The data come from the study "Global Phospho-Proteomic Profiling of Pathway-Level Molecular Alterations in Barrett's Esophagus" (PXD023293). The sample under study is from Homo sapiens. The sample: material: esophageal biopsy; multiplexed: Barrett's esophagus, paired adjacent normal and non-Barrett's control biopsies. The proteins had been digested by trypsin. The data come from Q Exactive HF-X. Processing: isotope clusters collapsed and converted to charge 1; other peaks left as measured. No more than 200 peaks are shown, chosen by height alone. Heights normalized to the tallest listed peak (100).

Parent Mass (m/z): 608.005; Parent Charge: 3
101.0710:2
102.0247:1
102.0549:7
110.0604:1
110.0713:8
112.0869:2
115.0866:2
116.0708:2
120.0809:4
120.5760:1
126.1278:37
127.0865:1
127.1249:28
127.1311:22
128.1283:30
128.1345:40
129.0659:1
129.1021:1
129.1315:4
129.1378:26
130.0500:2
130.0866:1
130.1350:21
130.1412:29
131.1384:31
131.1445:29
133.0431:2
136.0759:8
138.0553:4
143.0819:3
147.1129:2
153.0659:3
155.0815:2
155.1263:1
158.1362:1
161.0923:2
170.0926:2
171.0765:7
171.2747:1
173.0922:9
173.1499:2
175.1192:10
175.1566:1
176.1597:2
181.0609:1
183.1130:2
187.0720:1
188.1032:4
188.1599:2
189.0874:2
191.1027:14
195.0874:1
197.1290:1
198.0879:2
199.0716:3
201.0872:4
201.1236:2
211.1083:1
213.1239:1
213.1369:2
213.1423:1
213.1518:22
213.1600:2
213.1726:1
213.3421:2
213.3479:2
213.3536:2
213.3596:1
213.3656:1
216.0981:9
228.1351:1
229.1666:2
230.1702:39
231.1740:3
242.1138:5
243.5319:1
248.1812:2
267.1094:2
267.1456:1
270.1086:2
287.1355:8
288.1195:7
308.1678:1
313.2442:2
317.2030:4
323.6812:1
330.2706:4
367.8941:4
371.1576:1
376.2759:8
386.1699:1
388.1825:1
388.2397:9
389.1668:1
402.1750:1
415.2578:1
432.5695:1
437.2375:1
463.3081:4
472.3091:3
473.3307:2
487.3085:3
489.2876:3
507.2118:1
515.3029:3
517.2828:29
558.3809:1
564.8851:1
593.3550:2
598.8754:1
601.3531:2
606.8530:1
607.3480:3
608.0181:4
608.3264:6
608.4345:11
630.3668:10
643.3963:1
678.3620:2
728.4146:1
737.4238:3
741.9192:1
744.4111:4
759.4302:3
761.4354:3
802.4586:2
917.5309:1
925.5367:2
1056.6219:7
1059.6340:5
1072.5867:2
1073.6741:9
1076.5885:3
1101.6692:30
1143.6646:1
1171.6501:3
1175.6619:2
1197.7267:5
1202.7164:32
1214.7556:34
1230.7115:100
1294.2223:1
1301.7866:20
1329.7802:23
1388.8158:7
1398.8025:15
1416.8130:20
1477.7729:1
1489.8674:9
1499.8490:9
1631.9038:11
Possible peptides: {"(tmt)-SAELNK(tmt)EVSTNTA": "almost certain"}
Intensity explained: 72%; Cleavages seen: 11 of 12; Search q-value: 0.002; Species: Homo sapiens
Annotated peaks: immonium E = 102.0549, reporter ion = 126.1278, reporter ion = 127.1249, reporter ion = 127.1311, reporter ion = 128.1283, reporter ion = 128.1345, reporter ion = 129.1315, reporter ion = 129.1378, reporter ion = 130.1350, reporter ion = 130.1412, reporter ion = 131.1384, reporter ion = 131.1445, internal ST-CO = 161.0923, internal ST-H2O = 171.0765, y_2-H2O = 173.0922, internal TN-CO = 188.1032, internal ST = 189.0874, y_2 = 191.1027, internal TN-H2O = 198.0879, internal AE = 201.0872, internal TN = 216.0981, internal LN = 228.1351, intact tag = 230.1702, intact tag isotope = 231.1740, y_3-H2O = 287.1355, y_3-NH3 = 288.1195, b_1 = 317.2030, y_4-H2O = 388.1825, b_2 = 388.2397, y_4-NH3 = 389.1668, internal NK(tmt) = 472.3091, internal K(tmt)E = 487.3085, a_3 = 489.2876, b_3 = 517.2828, internal NK(tmt)E = 601.3531, b_4 = 630.3668, b_5 = 744.4111, b_10 2+ = 759.4302, a_6 = 1073.6741, b_6 = 1101.6692, a_7 = 1202.7164, b_7 = 1230.7115, a_8 = 1301.7866, b_8 = 1329.7802, a_9 = 1388.8158, b_9-H2O = 1398.8025, b_9 = 1416.8130, b_10-H2O = 1499.8490, b_11 = 1631.9038